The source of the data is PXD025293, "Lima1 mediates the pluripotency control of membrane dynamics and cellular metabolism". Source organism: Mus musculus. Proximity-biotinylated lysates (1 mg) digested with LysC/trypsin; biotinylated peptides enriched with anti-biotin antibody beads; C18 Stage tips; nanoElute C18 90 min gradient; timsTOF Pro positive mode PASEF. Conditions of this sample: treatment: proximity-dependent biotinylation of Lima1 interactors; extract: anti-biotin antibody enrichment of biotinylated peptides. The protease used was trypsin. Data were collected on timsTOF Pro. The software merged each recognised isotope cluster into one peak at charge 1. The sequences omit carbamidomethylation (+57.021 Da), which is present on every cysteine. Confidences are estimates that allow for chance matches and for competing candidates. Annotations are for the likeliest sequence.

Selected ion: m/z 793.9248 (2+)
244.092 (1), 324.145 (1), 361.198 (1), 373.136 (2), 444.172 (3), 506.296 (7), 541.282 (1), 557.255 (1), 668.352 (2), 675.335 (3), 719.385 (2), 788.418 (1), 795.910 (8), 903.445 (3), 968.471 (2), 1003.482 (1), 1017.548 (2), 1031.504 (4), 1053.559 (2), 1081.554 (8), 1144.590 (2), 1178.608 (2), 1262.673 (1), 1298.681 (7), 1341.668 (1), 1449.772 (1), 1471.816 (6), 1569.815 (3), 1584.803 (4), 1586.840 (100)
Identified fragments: 506.296 (y4), 541.282 (b8++), 668.352 (b5), 968.471 (b7), 1053.559 (a8), 1081.554 (b8), 1178.608 (b9), 1298.681 (y10-NH3), 1341.668 (b10), 1471.816 (y11), 1586.840 (precursor)
Putative peptide: DRPWIWNIPYVK (99%)
Theoretical neutral mass: 1585.8405 Da
Precursor mass error: -3.5 ppm
Matched intensity: 76%
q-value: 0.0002
Precursor neutral mass: 1585.835 Da